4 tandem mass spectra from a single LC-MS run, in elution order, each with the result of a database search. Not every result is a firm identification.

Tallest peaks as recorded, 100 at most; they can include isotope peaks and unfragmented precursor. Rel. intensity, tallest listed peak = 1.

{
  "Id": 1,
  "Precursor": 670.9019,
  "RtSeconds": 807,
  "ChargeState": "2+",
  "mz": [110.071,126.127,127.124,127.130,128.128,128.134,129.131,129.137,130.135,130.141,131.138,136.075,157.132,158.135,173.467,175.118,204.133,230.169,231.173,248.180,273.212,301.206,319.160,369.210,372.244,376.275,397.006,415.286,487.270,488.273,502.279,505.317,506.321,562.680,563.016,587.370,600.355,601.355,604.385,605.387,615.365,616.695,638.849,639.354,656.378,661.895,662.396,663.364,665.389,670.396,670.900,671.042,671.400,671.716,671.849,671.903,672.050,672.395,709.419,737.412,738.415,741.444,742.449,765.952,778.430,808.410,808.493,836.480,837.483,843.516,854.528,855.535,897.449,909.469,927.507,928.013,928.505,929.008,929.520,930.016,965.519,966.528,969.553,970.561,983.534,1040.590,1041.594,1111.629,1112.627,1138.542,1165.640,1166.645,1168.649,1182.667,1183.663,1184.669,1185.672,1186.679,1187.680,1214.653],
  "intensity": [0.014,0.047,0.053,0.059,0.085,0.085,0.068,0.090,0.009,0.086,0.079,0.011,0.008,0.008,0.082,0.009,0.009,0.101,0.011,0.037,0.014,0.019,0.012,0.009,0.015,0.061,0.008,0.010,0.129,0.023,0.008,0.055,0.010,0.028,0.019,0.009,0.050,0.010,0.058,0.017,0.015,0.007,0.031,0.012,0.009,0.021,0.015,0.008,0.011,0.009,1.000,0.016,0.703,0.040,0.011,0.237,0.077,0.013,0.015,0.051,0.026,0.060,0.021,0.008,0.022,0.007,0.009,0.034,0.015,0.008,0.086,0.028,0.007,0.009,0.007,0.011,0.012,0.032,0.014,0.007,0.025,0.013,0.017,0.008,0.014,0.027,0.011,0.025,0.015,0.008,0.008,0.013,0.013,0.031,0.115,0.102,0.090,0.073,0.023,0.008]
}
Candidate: (tmt)-AADLHVEK(tmt), probability 0.99
Calculated monoisotopic mass: 1339.7865 Da | Error: +2.0 ppm | Matched intensity: 75% | Protein's organism: Chaetomium thermophilum | Residues the ladder does not order: none
Fragment matches:
m/z 670.900: p²⁺
m/z 671.400: p²⁺ M+1
m/z 671.903: p²⁺ M+2
m/z 487.270: b_3
m/z 230.169: intact tag
m/z 129.137: tag reporter
m/z 130.141: tag reporter
m/z 854.528: y_5
m/z 128.134: tag reporter
m/z 128.128: tag reporter
m/z 131.138: tag reporter
m/z 129.131: tag reporter
m/z 376.275: y_1
m/z 741.444: y_4
m/z 127.130: tag reporter
m/z 604.385: y_3
m/z 505.317: y_2
m/z 127.124: tag reporter
m/z 737.412: b_5
m/z 600.355: b_4
m/z 126.127: tag reporter
m/z 836.480: b_6
m/z 855.535: y_5 M+1
m/z 1040.590: y_7
m/z 738.415: b_5 M+1
m/z 965.519: b_7
m/z 488.273: b_3 M+1
m/z 661.895: p-H2O²⁺
m/z 742.449: y_4 M+1
m/z 301.206: b_1
m/z 969.553: y_6
m/z 605.387: y_3 M+1
m/z 372.244: b_2
m/z 662.396: p-H2O²⁺ M+1
m/z 837.483: b_6 M+1
m/z 709.419: a_5
m/z 273.212: a_1
m/z 110.071: immonium H
m/z 966.528: b_7 M+1
m/z 231.173: intact tag M+1
m/z 1041.594: y_7 M+1
m/z 601.355: b_4 M+1
m/z 506.321: y_2 M+1
m/z 369.210: b_5²⁺
m/z 130.135: tag reporter
m/z 970.561: y_6 M+1

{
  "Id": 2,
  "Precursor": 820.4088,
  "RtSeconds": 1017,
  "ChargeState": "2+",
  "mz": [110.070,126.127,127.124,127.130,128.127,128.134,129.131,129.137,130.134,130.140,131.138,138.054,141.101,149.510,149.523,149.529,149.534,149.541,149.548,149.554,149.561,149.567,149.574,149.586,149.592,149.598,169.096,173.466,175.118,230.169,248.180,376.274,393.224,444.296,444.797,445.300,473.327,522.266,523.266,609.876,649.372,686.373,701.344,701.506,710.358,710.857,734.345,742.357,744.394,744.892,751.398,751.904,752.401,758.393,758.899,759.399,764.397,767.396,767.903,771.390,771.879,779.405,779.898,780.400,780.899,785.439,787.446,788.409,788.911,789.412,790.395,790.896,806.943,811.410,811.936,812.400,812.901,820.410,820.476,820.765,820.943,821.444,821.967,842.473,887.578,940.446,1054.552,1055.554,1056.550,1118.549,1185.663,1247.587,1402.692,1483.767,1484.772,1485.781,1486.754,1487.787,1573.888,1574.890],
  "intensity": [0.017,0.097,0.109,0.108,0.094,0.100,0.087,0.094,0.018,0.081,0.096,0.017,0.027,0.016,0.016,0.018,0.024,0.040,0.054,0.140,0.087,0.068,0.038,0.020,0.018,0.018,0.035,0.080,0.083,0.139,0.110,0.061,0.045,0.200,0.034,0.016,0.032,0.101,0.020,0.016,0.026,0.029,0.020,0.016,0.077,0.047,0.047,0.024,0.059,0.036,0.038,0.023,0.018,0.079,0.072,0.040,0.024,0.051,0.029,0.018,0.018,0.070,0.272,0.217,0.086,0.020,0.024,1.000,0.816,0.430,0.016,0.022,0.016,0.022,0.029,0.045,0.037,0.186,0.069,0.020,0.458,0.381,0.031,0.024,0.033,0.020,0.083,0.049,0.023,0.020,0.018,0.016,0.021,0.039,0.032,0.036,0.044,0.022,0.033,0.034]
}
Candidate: (tmt)-M(ox)MLERPDEFAR, probability 0.75; alternatively (tmt)-MM(ox)LERPDEFAR, probability 0.15
Protein's organism: Chaetomium thermophilum
Fragment matches for the first candidate:
m/z 788.409: p-CH4SO²⁺
m/z 788.911: p-CH4SO²⁺ M+1
m/z 789.412: p-CH4SO²⁺ M+2
m/z 820.410: p²⁺
m/z 230.169: intact tag
m/z 127.124: tag reporter
m/z 127.130: tag reporter
m/z 522.266: y_4
m/z 128.134: tag reporter
m/z 126.127: tag reporter
m/z 131.138: tag reporter
m/z 129.137: tag reporter
m/z 128.127: tag reporter
m/z 129.131: tag reporter
m/z 175.118: y_1
m/z 1054.552: b_7-CH4SO
m/z 130.140: tag reporter
m/z 1055.554: b_7-CH4SO M+1
m/z 734.345: y_6
m/z 393.224: y_3
m/z 686.373: b_4-CH4SO
m/z 842.473: b_5-CH4SO
m/z 1056.550: b_7-CH4SO M+2
m/z 811.410: p-H2O²⁺
m/z 1118.549: b_7
m/z 523.266: y_4 M+1
m/z 130.134: tag reporter
m/z 1247.587: b_8

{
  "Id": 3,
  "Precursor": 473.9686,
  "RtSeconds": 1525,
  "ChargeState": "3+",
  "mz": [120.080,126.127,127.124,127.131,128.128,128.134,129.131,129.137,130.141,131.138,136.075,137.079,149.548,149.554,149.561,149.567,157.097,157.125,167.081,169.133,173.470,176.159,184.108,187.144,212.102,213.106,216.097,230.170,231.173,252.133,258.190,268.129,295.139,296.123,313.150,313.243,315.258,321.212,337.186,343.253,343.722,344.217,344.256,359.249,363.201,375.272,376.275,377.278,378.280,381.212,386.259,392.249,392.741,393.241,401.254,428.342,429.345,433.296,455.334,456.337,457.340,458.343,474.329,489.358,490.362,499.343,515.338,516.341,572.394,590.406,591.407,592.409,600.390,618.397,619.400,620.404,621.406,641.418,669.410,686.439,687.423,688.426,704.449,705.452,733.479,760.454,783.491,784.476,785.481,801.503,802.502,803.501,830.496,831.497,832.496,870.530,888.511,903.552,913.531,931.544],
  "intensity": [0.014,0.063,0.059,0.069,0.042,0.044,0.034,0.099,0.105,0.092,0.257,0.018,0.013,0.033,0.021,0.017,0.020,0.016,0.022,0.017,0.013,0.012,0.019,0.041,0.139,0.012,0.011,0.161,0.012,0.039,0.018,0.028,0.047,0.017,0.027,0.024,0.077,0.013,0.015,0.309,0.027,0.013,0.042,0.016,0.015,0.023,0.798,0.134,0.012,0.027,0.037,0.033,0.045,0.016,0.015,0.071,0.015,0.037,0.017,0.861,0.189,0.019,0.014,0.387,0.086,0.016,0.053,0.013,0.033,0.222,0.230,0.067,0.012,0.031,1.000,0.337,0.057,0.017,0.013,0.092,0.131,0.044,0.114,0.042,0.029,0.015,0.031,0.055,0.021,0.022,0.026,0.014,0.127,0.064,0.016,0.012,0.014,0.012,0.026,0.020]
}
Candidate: (tmt)-LLYPNTLK(tmt), probability 0.99
Calculated monoisotopic mass: 1418.8903 Da | Error: -4.4 ppm | Matched intensity: 90% | Protein's organism: Chaetomium thermophilum | Residues the ladder does not order: none
Fragment matches:
m/z 619.400: b_3
m/z 456.337: b_2
m/z 376.275: y_1
m/z 489.358: y_2
m/z 620.404: b_3 M+1
m/z 343.253: b_1
m/z 136.075: immonium Y
m/z 591.407: a_3
m/z 590.406: y_3
m/z 457.340: b_2 M+1
m/z 230.170: intact tag
m/z 212.102: internal-PN
m/z 377.278: y_1 M+1
m/z 687.423: y_4-NH3
m/z 830.496: b_5
m/z 704.449: y_4
m/z 130.141: tag reporter
m/z 129.137: tag reporter
m/z 131.138: tag reporter
m/z 686.439: y_4-H2O
m/z 490.362: y_2 M+1
m/z 315.258: a_1
m/z 428.342: a_2
m/z 127.131: tag reporter
m/z 592.409: a_3 M+1
m/z 831.497: b_5 M+1
m/z 126.127: tag reporter
m/z 127.124: tag reporter
m/z 621.406: b_3 M+2
m/z 784.476: y_5-NH3
m/z 295.139: internal-PNT-H2O
m/z 392.741: y_5-NH3²⁺
m/z 688.426: y_4-NH3 M+1
m/z 128.134: tag reporter
m/z 128.128: tag reporter
m/z 344.256: b_1 M+1
m/z 705.452: y_4 M+1
m/z 129.131: tag reporter
m/z 392.249: y_5-H2O²⁺
m/z 572.394: y_3-H2O
m/z 783.491: y_5-H2O
m/z 343.722: y_4-H2O²⁺
m/z 313.150: internal-PNT
m/z 802.502: a_5
m/z 913.531: b_6-H2O
m/z 801.503: y_5
m/z 785.481: y_5-NH3 M+1
m/z 931.544: b_6
m/z 184.108: internal-PN-CO
m/z 458.343: b_2 M+2
m/z 137.079: immonium Y M+1
m/z 393.241: y_5-NH3²⁺ M+1
m/z 832.496: b_5 M+2
m/z 359.249: y_1-NH3
m/z 401.254: y_5²⁺
m/z 429.345: a_2 M+1
m/z 803.501: a_5 M+1
m/z 344.217: y_4-NH3²⁺
m/z 231.173: intact tag M+1
m/z 903.552: a_6
m/z 213.106: internal-PN M+1
m/z 378.280: y_1 M+2
m/z 216.097: internal-NT

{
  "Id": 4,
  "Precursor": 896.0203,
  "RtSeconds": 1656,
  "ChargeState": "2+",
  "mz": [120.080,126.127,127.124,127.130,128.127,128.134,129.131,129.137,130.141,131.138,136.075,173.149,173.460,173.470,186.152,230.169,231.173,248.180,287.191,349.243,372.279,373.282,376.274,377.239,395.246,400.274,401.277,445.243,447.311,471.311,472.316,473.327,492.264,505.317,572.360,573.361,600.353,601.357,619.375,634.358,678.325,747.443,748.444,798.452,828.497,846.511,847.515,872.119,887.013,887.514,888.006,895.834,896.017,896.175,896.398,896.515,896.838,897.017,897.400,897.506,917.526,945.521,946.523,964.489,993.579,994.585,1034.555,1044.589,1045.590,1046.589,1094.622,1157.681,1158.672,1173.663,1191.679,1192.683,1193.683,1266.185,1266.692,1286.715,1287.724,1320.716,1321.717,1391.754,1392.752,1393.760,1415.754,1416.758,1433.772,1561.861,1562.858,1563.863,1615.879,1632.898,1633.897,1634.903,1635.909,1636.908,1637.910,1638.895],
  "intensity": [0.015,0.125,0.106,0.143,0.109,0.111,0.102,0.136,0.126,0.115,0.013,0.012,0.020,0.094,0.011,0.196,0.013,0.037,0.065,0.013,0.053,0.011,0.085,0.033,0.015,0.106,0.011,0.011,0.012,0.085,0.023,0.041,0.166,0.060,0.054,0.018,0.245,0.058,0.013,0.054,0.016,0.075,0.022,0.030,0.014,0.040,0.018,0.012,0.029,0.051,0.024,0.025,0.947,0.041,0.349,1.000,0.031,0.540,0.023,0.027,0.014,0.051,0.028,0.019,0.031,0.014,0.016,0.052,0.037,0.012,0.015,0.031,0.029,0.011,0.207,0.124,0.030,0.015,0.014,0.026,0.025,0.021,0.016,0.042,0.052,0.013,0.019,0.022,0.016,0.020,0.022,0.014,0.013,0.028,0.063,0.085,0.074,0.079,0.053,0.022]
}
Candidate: (tmt)-GIAEPTFVLEEK(tmt), probability 0.99
Calculated monoisotopic mass: 1790.0231 Da | Error: +1.6 ppm | Matched intensity: 79% | Protein's organism: Chaetomium thermophilum | Residues the ladder does not order: none
Fragment matches:
m/z 896.515: p²⁺ M+1
m/z 896.017: p²⁺
m/z 897.017: p²⁺ M+2
m/z 600.353: b_4
m/z 1191.679: y_8
m/z 230.169: intact tag
m/z 127.130: tag reporter
m/z 129.137: tag reporter
m/z 130.141: tag reporter
m/z 126.127: tag reporter
m/z 1192.683: y_8 M+1
m/z 131.138: tag reporter
m/z 128.134: tag reporter
m/z 128.127: tag reporter
m/z 127.124: tag reporter
m/z 400.274: b_2
m/z 129.131: tag reporter
m/z 376.274: y_1
m/z 471.311: b_3
m/z 747.443: y_4
m/z 287.191: b_1
m/z 505.317: y_2
m/z 601.357: b_4 M+1
m/z 572.360: a_4
m/z 634.358: y_3
m/z 372.279: a_2
m/z 1392.752: y_10 M+1
m/z 1044.589: b_8
m/z 887.514: p-H2O²⁺ M+1
m/z 945.521: b_7
m/z 1391.754: y_10
m/z 846.511: y_5
m/z 1045.590: b_8 M+1
m/z 993.579: y_6
m/z 1157.681: b_9
m/z 798.452: b_6
m/z 1193.683: y_8 M+2
m/z 887.013: p-H2O²⁺
m/z 946.523: b_7 M+1
m/z 1286.715: b_10
m/z 1287.724: b_10 M+1
m/z 472.316: b_3 M+1
m/z 1416.758: b_11 M+1
m/z 748.444: y_4 M+1
m/z 1320.716: y_9
m/z 1415.754: b_11
m/z 847.515: y_5 M+1
m/z 573.361: a_4 M+1
m/z 1321.717: y_9 M+1
m/z 120.080: immonium F
m/z 1094.622: y_7
m/z 828.497: y_5-H2O
m/z 917.526: a_7
m/z 994.585: y_6 M+1
m/z 1393.760: y_10 M+2
m/z 231.173: intact tag M+1
m/z 1046.589: b_8 M+2
m/z 373.282: a_2 M+1
m/z 1173.663: y_8-H2O
m/z 445.243: internal-PTFV
m/z 401.277: b_2 M+1

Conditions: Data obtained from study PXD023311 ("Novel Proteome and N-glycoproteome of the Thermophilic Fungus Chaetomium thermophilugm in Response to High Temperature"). This sample is of Thermochaetoides thermophila origin. Conditions of this sample: strain: CGMCC 3.17990; material: mycelium; medium: CCM medium; time: 3 days growth; temperature: 30, 50 and 55 °C mixed in one TMT set; fraction: 13. Peptides were generated by digestion with trypsin. Instrument: Q Exactive Plus, HCD.